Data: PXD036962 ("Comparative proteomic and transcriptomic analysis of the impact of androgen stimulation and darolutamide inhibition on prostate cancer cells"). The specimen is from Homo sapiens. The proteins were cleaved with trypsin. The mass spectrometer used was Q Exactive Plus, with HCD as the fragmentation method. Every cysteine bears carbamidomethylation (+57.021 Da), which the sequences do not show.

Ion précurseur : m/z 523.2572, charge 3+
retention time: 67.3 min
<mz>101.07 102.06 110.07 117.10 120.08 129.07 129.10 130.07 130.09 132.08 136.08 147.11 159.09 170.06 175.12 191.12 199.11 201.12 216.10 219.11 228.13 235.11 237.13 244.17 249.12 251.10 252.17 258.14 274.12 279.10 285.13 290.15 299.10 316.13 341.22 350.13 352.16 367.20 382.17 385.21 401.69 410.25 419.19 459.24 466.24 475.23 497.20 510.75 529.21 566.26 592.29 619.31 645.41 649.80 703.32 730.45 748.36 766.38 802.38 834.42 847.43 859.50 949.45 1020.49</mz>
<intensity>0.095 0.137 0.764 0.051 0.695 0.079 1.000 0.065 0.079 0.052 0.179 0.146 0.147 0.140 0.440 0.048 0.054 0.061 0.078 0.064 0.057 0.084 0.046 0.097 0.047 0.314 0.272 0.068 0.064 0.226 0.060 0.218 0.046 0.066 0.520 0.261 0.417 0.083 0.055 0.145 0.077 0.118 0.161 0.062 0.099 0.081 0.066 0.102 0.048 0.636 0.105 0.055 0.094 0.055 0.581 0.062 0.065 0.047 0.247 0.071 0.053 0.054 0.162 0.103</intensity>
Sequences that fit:
1. [+27.9949]-LKDYAFVHFEDR: strong
Mods: formylation on the N-terminus
Elemental formula: C73H102N18O21
Calculated mass: 1566.7467 Da
Bond coverage: 10 of 11
Protein: Heterogeneous nuclear ribonucleoprotein R (HNRNPR, O43390)
Protein's organism: Homo sapiens
Observed mass: 1566.750 Da
Residues whose order the peaks leave open: L1-K2
Fragment annotation:
110.07: imm H
120.08: imm F
566.26: y4
703.32: y5
175.12: y1
352.16: y5(2+)
251.10: internal-DY-28
252.17: b2-18
350.13: internal-DYA
802.38: y6
279.10: internal-DY
290.15: y2
136.08: imm Y
949.45: y7
419.19: y3
385.21: b3
102.06: imm E
1020.49: y8
510.75: y8(2+)
235.11: internal-YA
367.20: b3-18
475.23: y7(2+)
401.69: y6(2+)
497.20: internal-DYAF
748.36: b6-18
219.11: internal-AF
285.13: internal-HF
619.31: b5
382.17: internal-YAF
649.80: y10(2+)
847.43: b7-18
191.12: internal-AF-28
529.21: internal-HFED
766.38: b6
237.13: internal-VH